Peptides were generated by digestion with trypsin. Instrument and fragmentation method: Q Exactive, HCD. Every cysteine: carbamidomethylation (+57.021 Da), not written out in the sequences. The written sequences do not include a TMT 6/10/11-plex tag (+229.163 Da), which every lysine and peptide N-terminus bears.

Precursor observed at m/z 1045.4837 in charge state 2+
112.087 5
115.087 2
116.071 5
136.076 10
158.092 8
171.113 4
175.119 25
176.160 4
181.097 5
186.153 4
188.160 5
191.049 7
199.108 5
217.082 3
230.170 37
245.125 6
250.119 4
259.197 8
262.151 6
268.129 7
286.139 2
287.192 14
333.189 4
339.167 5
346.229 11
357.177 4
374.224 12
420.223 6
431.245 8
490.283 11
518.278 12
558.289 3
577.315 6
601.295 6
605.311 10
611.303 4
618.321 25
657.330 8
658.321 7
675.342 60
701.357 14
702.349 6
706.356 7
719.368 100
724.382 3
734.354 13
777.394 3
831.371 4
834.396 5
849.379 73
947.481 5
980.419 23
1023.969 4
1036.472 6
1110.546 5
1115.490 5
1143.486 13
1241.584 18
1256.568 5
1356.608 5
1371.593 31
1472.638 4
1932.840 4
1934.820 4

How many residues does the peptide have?
Peptide length = 18 residues.

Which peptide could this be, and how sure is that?
GSGSSEDMYLDTPTSASR
Confidence in the match: very high, 99%
Alternatives: n/a

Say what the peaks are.
- 175.12: y1
- 262.15: y2
- 333.19: y3
- 420.22: y4
- 618.32: y6
- 719.37: y7
- 834.40: y8
- 947.48: y9
- 1110.55: y10
- 1241.58: y11
- 1356.61: y12
- 287.19: b1
- 374.22: b2
- 431.25: b3
- 518.28: b4
- 605.31: b5
- 734.35: b6
- 849.38: b7
- 980.42: b8
- 1143.49: b9
- 1256.57: b10
- 1371.59: b11
- 1472.64: b12
- 158.09: y1-NH3
- 245.13: y2-NH3
- 601.30: y6-NH3
- 701.36: y7-H2O
- 702.35: y7-NH3
- 831.37: b7-H2O
- 259.20: a1
- 346.23: a2
- 490.28: a4
- 577.32: a5
- 706.36: a6
- 1115.49: a9
- 1036.47: precursor-H2O++
- 171.11: int TP-CO
- 181.10: int TP-H2O
- 199.11: int TP
- 217.08: int SE
- 268.13: int PTS-H2O
- 286.14: int PTS
- 357.18: int PTSA
- 112.09: imm(R-NH3)
- 136.08: imm(Y)
- 230.17: cleaved tag

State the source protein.
Protein phosphatase 1 regulatory subunit 3A (Ppp1r3a, Q99MR9), residues 47 to 64.